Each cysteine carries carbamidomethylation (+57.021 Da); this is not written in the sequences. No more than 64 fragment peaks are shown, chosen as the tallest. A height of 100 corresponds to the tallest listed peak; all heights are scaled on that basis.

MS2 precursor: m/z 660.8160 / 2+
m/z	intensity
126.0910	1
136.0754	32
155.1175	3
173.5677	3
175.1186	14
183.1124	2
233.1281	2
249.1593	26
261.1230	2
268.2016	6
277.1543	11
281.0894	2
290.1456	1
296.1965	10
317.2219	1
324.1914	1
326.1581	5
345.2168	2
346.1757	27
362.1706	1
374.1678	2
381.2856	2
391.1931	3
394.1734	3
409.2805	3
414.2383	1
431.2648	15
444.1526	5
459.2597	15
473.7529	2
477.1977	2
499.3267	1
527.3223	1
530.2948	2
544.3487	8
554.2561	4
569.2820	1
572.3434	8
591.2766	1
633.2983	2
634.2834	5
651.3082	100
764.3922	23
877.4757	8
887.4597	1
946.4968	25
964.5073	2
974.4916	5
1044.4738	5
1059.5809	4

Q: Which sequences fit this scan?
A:
1) YLS[Phospho]LLPYTDR (99%)

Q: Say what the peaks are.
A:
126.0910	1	?
136.0754	32	Y immonium
155.1175	3	?
173.5677	3	?
175.1186	14	y(1)
183.1124	2	?
233.1281	2	internal PY-CO
249.1593	26	a(2)
261.1230	2	internal PY
268.2016	6	?
277.1543	11	b(2)
281.0894	2	internal LS[Phospho]
290.1456	1	y(2)
296.1965	10	?
317.2219	1	?
324.1914	1	?
326.1581	5	y(5) 2+
345.2168	2	?
346.1757	27	b(3)-H3PO4
362.1706	1	internal PYT
374.1678	2	y(3)-NH3
381.2856	2	?
391.1931	3	y(3)
394.1734	3	internal LS[Phospho]L
409.2805	3	?
414.2383	1	?
431.2648	15	?
444.1526	5	b(3)
459.2597	15	b(4)-H3PO4
473.7529	2	y(8)-H3PO4 2+
477.1977	2	internal PYTD
499.3267	1	?
527.3223	1	?
530.2948	2	y(9)-H3PO4 2+
544.3487	8	?
554.2561	4	y(4)
569.2820	1	?
572.3434	8	b(5)-H3PO4
591.2766	1	?
633.2983	2	y(5)-H2O
634.2834	5	y(5)-NH3
651.3082	100	y(5)
764.3922	23	y(6)
877.4757	8	y(7)
887.4597	1	?
946.4968	25	y(8)-H3PO4
964.5073	2	?
974.4916	5	?
1044.4738	5	y(8)
1059.5809	4	y(9)-H3PO4

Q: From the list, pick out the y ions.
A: y1, y2, y3, y4, y5, y6, y7 and y8.